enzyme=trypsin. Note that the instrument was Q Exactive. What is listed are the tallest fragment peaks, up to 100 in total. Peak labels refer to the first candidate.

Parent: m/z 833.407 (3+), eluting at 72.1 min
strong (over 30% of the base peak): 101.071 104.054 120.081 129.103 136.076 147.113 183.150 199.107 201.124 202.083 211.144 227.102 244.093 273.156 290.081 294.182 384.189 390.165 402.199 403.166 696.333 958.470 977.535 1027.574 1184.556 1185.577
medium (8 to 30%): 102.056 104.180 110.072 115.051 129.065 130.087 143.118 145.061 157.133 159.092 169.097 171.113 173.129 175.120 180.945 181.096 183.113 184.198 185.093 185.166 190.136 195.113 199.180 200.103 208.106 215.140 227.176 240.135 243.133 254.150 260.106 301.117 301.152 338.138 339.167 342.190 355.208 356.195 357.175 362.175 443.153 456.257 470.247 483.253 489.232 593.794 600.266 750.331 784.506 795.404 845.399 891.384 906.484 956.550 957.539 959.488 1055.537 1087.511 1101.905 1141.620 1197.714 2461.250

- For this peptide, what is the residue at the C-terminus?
  Residue: lysine (K).

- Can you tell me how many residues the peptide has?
  The peptide is 23 residues long.

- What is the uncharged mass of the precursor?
  2497.199 Da, where the mass equals 3 times (m/z − 1.00728).

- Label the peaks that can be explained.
  y(1): 147.113
y(2): 294.182
y(5): 696.333
y(6): 795.404
y(7): 958.470
y(8): 1087.511
y(9): 1184.556
b(2): 145.061
b(3): 202.083
b(4): 301.152
b(5): 402.199
b(10): 845.399
b(12): 1055.537
y(1)-18: 129.103
y(1)-17: 130.087
b(5)-18: 384.189
b(6)-18: 483.253
a(4): 273.156
internal GGE: 244.093
internal PEY: 390.165
internal C(cam)EL: 403.166
internal PEYV: 489.232
immonium Q: 101.071
immonium E: 102.056
immonium M: 104.054
immonium F: 120.081
immonium Y: 136.076

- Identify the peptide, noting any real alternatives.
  {"SGGVTVTGGEPLMQPEYVC(cam)ELFK": "99%"}

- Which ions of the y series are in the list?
  y1, y2, y5, y6, y7, y8 and y9.

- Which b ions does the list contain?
  b2, b3, b4, b5, b10 and b12.

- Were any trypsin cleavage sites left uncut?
  Zero.